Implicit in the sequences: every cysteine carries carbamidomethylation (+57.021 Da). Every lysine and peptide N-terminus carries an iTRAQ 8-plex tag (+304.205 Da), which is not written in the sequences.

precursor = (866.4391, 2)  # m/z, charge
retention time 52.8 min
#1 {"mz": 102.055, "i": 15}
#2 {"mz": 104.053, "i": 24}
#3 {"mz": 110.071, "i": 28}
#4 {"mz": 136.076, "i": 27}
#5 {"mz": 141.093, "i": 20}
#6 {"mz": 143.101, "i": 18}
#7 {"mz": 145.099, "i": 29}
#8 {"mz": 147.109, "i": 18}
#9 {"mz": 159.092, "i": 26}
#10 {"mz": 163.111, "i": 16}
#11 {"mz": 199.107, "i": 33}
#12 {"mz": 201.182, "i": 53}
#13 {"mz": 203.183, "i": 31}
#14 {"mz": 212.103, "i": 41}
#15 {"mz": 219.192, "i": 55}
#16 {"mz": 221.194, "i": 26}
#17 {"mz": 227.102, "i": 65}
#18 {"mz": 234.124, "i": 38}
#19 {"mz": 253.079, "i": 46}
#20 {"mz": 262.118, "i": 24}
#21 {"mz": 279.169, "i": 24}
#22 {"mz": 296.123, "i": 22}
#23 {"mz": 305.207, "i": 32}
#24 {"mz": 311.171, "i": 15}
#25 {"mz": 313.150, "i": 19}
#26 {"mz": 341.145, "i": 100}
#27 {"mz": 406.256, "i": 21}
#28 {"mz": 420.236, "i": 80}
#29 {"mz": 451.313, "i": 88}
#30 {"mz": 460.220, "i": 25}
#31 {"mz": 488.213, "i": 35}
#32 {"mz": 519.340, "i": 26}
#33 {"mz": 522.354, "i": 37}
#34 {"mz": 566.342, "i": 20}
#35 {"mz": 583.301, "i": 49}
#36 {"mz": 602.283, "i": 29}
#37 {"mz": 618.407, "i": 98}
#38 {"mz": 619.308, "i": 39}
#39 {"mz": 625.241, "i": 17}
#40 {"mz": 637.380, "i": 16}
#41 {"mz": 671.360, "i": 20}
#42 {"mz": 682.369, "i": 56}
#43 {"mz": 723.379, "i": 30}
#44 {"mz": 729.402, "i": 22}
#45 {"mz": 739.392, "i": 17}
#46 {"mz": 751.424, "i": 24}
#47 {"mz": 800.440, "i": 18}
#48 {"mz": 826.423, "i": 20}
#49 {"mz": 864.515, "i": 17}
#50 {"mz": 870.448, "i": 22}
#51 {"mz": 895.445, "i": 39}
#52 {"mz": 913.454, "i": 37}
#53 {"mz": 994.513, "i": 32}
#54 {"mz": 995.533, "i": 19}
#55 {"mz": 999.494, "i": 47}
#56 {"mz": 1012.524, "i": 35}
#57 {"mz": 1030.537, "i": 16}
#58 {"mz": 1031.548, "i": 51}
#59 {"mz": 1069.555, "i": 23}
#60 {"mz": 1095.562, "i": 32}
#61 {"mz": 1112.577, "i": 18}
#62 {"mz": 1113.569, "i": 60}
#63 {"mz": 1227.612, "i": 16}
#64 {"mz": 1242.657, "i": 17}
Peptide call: DYVGSSVTPENFL
Confidence: firm, 99%
Close rivals: none
Mods: only the fixed ones
Theoretical neutral mass: 1730.8670 Da
Precursor error: -1.9 ppm
Intensity explained: 34%
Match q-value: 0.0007
From protein: Tick legumain (C7M84_021507, A0A423S9E4)
Order not shown by the fragments: P9-N11, F12-L13
Peak labels:
* 102.055 = immonium E
* 136.076 = immonium Y
* 279.169 = y2
* 341.145 = int. PEN
* 420.236 = b1
* 488.213 = int. PENF
* 583.301 = b2
* 602.283 = y5-NH3
* 619.308 = y5
* 682.369 = b3
* 739.392 = b4
* 826.423 = b5
* 895.445 = b6-H2O
* 913.454 = b6
* 994.513 = b7-H2O
* 1012.524 = b7
* 1095.562 = b8-H2O
* 1113.569 = b8

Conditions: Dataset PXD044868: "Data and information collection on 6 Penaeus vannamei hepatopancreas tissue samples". The sample was sourced from Penaeus vannamei. Sample details: material: hepatopancreas; treatment: white spot syndrome virus infection; time: 12 h post infection. The peptides come from proteins digested with trypsin. Acquisition instrument: Q Exactive HF.